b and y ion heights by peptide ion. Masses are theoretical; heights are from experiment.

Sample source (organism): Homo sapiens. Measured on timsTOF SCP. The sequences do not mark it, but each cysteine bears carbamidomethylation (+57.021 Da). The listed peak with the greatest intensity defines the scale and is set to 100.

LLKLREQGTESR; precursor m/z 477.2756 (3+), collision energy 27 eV
-----
538.278[100] <y9++>
658.868[80] <y11++>
602.326[69] <y10++>
481.736[36] <y8++>
262.151[33] <y2+>
584.838[32] <b10++>
391.194[32] <y3+>
549.263[17] <y5+>
468.354[11] <b4+>
677.321[5] <y6+>
806.364[5] <y7+>
-----

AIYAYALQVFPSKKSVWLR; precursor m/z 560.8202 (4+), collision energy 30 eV
-----
458.790[100] <y7++>
582.292[71] <b5+>
474.282[70] <y3+>
624.367[67] <y10++>
394.742[65] <y6++>
550.832[63] <y9++>
660.383[46] <y5+>
788.478[46] <y6+>
348.192[43] <b3+>
1003.605[37] <y8+>
829.991[32] <y14++>
1100.657[29] <y9+>
673.901[8] <y11++>
-----

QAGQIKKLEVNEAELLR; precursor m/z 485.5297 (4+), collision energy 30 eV
-----
530.330[100] <y4+>
401.287[79] <y3+>
605.351[44] <b11++>
288.203[43] <y2+>
257.124[33] <b3+>
730.409[29] <y6+>
721.422[24] <y12++>
601.367[21] <y5+>
385.183[17] <b4+>
626.362[17] <b6+>
754.457[14] <b7+>
844.452[4] <y7+>
-----

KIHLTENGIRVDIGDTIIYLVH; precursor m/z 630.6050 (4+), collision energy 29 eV
-----
322.692[100] <y5++>
881.976[61] <b16++>
629.838[57] <y11++>
757.422[51] <y13++>
368.229[50] <y3+>
644.377[50] <y5+>
831.452[48] <b15++>
688.886[46] <b12++>
531.293[44] <y4+>
255.145[43] <y2+>
757.461[35] <y6+>
722.420[33] <b6+>
492.329[29] <b4+>
593.377[7] <b5+>
-----

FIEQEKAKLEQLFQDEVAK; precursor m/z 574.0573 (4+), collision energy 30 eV
-----
218.150[100] <y2+>
317.218[83] <y3+>
446.261[81] <y4+>
672.862[80] <b11++>
390.202[79] <b3+>
487.769[78] <b8++>
561.288[77] <y5+>
802.938[67] <b13++>
949.499[49] <y8+>
475.253[48] <y8++>
689.346[31] <y6+>
846.436[22] <b7+>
518.261[11] <b4+>
836.415[11] <y7+>
-----

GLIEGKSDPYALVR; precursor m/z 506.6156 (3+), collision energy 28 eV
-----
274.187[100] <y2+>
718.425[100] <y6+>
553.304[99] <y10++>
284.197[94] <b3+>
621.372[93] <y5+>
524.793[90] <y9++>
617.825[86] <y11++>
672.364[80] <b13++>
458.309[78] <y4+>
387.271[74] <y3+>
413.239[65] <b4+>
470.261[64] <b5+>
920.484[55] <y8+>
622.830[52] <b12++>
674.367[47] <y12++>
1105.600[10] <y10+>
-----

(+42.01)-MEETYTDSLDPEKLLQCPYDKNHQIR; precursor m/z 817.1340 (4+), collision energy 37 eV
-----
303.101[100] <b2+>
585.804[89] <y9++>
968.448[88] <b16++>
791.335[79] <b13++>
1020.028[66] <y16++>
533.191[62] <b4+>
334.185[60] <y5++>
667.363[59] <y5+>
1170.601[57] <y9+>
729.849[56] <y11++>
786.391[54] <y12++>
288.203[50] <y2+>
416.262[50] <y3+>
665.820[44] <y10++>
432.144[38] <b3+>
553.320[38] <y4+>
795.458[38] <y6+>
910.485[30] <y7+>
1073.549[27] <y8+>
-----

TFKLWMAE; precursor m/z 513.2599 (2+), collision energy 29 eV
-----
350.138[100] <y3+>
777.396[95] <y6+>
536.217[89] <y4+>
807.422[81] <b6+>
377.218[66] <b3+>
490.302[62] <b4+>
676.382[49] <b5+>
878.459[43] <b7+>
249.123[36] <b2+>
924.465[27] <y7+>
-----

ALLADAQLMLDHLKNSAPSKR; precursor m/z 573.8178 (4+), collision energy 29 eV
-----
748.904[100] <y13++>
626.841[98] <y11++>
869.475[93] <y15++>
569.328[84] <y10++>
380.209[78] <y7++>
487.299[78] <y4+>
500.799[68] <y9++>
484.277[65] <b5+>
887.506[62] <y8+>
703.379[61] <b13++>
645.368[59] <y6+>
683.383[58] <y12++>
558.336[57] <y5+>
759.411[50] <y7+>
555.314[44] <b6+>
1252.676[43] <y11+>
904.994[37] <y16++>
1365.760[37] <y12+>
805.446[32] <y14++>
998.026[32] <y18++>
298.213[11] <b3+>
-----

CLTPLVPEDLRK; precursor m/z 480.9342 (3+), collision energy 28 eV
-----
757.420[100] <y6+>
416.298[91] <y3+>
585.307[84] <b5+>
303.214[71] <y2+>
375.170[69] <b3+>
379.214[53] <y6++>
660.367[41] <y5+>
330.687[38] <y5++>
274.122[33] <b2+>
472.222[28] <b4+>
428.748[25] <y7++>
531.325[19] <y4+>
856.489[10] <y7+>
684.375[9] <b6+>
-----

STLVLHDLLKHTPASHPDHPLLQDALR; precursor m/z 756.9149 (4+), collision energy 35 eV
-----
629.369[100] <b11++>
302.171[87] <b3+>
531.806[87] <y9++>
763.938[76] <b14++>
706.376[68] <y12++>
785.410[63] <y14++>
1120.672[58] <b10+>
359.240[54] <y3+>
833.937[53] <y15++>
1073.579[52] <y19++>
925.547[48] <y8+>
514.324[47] <b5+>
401.239[43] <b4+>
679.893[43] <b12++>
1062.605[39] <y9+>
715.410[35] <y6+>
602.326[28] <y5+>
828.494[27] <y7+>
766.409[24] <b7+>
651.382[23] <b6+>
879.493[20] <b8+>
463.277[12] <y8++>
-----